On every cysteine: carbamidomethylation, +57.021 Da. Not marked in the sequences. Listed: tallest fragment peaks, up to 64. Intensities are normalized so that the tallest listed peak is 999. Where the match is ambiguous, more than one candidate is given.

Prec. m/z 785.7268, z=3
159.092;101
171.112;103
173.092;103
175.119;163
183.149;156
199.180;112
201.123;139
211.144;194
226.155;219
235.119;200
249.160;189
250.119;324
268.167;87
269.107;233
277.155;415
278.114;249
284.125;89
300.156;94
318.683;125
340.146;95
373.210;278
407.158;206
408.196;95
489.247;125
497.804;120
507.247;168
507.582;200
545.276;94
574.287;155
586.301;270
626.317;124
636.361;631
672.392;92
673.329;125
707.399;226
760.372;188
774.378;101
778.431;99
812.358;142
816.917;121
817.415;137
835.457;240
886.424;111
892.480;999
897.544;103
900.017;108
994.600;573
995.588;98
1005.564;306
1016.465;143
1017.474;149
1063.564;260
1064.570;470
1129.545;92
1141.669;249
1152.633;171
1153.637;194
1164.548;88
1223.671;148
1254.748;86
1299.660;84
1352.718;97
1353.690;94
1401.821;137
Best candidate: ATESTGVDELEAFLGGAAPGGHLR - very likely, 90%
PTMs: none
Mass error: +3.5 ppm
Explained intensity: 30%
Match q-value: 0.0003
Taxon: Zalophus californianus
Measured neutral mass: 2354.159 Da
Assignments: 175.119 is y1 | 636.361 is y6 | 318.683 is y6(2+) | 707.399 is y7 | 778.431 is y8 | 835.457 is y9 | 892.480 is y10 | 1005.564 is y11 | 1152.633 is y12 | 1223.671 is y13 | 1352.718 is y14 | 173.092 is b2 | 284.125 is b3-18 | 1153.637 is y12+i

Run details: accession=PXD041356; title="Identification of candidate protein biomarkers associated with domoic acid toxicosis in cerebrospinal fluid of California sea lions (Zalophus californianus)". The material is from Zalophus californianus. Post-mortem CSF (100 µg protein) lysed in SDS/TEAB, reduced with DTT, alkylated with chloroacetamide, S-Trap trypsin digestion, C18 cleanup; nano-LC C18 65 min gradient on Orbitrap Fusion Lumos, positive mode, DDA with HCD. Sample conditions: material: cerebrospinal fluid; setting: stranded animals in rehabilitation, collected post-mortem. Proteolysis: trypsin. These spectra were measured on Orbitrap Fusion Lumos.